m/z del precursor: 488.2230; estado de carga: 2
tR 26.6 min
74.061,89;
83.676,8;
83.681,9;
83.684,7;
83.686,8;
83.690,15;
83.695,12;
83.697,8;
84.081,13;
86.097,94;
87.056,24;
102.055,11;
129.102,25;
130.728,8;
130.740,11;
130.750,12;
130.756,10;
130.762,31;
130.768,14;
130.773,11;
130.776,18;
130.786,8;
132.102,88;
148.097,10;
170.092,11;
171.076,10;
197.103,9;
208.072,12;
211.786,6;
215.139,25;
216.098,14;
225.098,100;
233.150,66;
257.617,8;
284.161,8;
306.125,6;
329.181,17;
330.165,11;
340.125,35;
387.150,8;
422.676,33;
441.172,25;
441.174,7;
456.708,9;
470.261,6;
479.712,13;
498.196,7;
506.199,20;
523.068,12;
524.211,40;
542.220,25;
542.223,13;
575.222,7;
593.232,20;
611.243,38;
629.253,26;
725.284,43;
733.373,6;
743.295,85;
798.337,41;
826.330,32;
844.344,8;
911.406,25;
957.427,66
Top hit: SHDTTSNTL (confidence 0.99)
Monoisotopic mass: 974.4305 Da
Cleavages seen: 7 of 8
Protein match: Caveolae-associated protein 3 (CAVIN3, Q969G5)
Stretches of unproven order: S1-H2
Annotated peaks: 74.061 is immonium T, 86.097 is immonium L/I, 87.056 is immonium N, 132.102 is y1, 197.103 is a2, 215.139 is y2-H2O, 216.098 is int. NT, 225.098 is b2, 233.150 is y2, 306.125 is b6-H2O^2, 329.181 is y3-H2O, 330.165 is y3-NH3, 340.125 is b3, 422.676 is b8^2, 441.172 is b4, 479.712 is p-NH3^2, 524.211 is b5-H2O, 542.220 is b5, 611.243 is b6-H2O, 629.253 is b6, 725.284 is b7-H2O, 743.295 is b7, 826.330 is b8-H2O, 844.344 is b8

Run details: The sample was sourced from Homo sapiens. The sample: material: lung tumor tissue; clinical group: non-small cell lung carcinoma; extract: MHC class I immunoprecipitation (W6/32), eluted peptides. These peptides were analyzed without prior protease digestion. What were the spectra measured on? orbitrap.